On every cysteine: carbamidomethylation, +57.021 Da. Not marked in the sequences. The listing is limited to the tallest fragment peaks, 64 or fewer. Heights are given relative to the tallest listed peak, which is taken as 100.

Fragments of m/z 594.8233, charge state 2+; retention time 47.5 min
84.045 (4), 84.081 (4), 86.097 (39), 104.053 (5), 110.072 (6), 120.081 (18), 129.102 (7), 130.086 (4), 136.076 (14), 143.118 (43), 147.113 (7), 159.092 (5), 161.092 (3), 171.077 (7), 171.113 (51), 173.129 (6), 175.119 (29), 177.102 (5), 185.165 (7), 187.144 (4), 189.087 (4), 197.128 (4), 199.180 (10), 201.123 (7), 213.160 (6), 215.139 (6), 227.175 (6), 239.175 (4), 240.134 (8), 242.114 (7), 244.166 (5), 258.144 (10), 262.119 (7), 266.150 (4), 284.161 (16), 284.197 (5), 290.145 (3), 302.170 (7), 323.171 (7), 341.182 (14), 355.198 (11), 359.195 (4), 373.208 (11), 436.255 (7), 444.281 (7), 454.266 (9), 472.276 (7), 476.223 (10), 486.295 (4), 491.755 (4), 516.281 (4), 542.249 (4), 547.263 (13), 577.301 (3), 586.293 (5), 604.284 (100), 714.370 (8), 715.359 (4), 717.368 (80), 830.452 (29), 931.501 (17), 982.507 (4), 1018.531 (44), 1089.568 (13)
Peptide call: VASTLLGAWDR (99%)
PTMs: none; Elemental formula: C53H85N15O16; Calculated mass: 1187.6299 Da; Error: +1.8 ppm; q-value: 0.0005; Source protein: Mitochondrial-processing peptidase subunit beta (PSYICH_LOCUS8300, A0A9P0CSJ0); Location: 304-314; Organism: Psylliodes chrysocephalus; Cleavage: one end was not made by the enzyme
Assignments: 175.119 is y1, 290.145 is y2, 476.223 is y3, 547.263 is y4, 604.284 is y5, 717.368 is y6, 830.452 is y7, 931.501 is y8, 1018.531 is y9, 1089.568 is y10, 171.113 is b2, 258.144 is b3, 359.195 is b4, 472.276 is b5, 240.134 is b3-H2O, 341.182 is b4-H2O, 454.266 is b5-H2O, 143.118 is a2, 444.281 is a5, 161.092 is int ST-CO, 171.077 is int ST-H2O, 187.144 is int TL-CO, 189.087 is int ST, 197.128 is int TL-H2O, 199.180 is int LL-CO, 215.139 is int TL, 227.175 is int LL, 284.161 is int STL-H2O, 284.197 is int LLG, 302.170 is int STL, 373.208 is int ASTL, 86.097 is imm(L/I), 159.092 is imm(W)

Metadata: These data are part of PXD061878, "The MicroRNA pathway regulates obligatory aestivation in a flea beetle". The biological source of the sample is Psylliodes chrysocephalus. Conditions of this sample: material: whole body, adult females (pool of 4). Digestion: trypsin. MS2 spectra: HCD, acquired on Q Exactive.